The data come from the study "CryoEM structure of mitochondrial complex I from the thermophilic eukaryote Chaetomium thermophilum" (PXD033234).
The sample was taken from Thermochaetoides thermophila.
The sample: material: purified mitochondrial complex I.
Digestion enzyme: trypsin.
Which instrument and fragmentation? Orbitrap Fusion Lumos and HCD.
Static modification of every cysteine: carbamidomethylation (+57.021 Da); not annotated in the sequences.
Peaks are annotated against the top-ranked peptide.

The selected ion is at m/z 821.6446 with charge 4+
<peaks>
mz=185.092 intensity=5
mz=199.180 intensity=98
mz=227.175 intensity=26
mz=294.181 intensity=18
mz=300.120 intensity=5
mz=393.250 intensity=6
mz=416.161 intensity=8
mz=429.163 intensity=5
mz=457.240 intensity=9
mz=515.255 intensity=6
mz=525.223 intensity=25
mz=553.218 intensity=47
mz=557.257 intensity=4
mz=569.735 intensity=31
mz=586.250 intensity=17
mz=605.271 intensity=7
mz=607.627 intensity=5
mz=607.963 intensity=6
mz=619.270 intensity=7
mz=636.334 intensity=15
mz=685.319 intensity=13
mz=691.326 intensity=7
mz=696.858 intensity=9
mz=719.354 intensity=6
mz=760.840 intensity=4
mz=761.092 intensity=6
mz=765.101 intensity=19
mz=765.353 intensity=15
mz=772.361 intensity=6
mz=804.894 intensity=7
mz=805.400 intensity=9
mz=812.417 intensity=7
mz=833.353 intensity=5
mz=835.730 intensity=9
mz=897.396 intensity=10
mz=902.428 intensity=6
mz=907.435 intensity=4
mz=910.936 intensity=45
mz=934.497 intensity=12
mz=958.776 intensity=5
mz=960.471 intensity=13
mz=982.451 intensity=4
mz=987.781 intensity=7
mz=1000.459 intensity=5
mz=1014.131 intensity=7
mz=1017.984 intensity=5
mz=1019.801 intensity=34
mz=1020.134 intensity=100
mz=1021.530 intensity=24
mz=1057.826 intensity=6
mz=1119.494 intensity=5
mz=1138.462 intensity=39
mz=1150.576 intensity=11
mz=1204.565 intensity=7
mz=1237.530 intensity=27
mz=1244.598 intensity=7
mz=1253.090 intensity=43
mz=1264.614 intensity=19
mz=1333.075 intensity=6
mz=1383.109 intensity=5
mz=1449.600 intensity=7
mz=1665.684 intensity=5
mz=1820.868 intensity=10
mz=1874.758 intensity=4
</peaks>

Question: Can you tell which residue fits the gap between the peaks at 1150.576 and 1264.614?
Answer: The peaks are 114.038 apart, matching asparagine (N) with residue mass 114.043.

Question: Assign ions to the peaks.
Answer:
y2: 294.181
y3: 393.250
y6: 636.334
y9: 934.497
y10: 1021.530
y11: 1150.576
y12: 1264.614
y13²⁺: 696.858
y15²⁺: 804.894
y17: 1820.868
y17²⁺: 910.936
y17³⁺: 607.627
y18²⁺: 960.471
y19²⁺: 1017.984
y22²⁺: 1204.565
y23²⁺: 1253.090
y23³⁺: 835.730
y28³⁺: 1019.801
y28⁴⁺: 765.101
b2: 227.175
b25³⁺: 902.428
a2: 199.180
int. PS: 185.092
int. PDS: 300.120
int. PSCA: 416.161
int. PDSE: 429.163
int. PSCAH: 553.218
int. PDSEK: 557.257
int. PPFED: 586.250
int. PPFEDV: 685.319
y17³⁺ iso1: 607.963
y28⁴⁺ iso1: 765.353
y15²⁺ iso1: 805.400
y28³⁺ iso1: 1020.134

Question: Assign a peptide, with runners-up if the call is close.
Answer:
* ILPSCAHPPFEDVPDSEKNESLGQGGEVFK | almost certain, 99%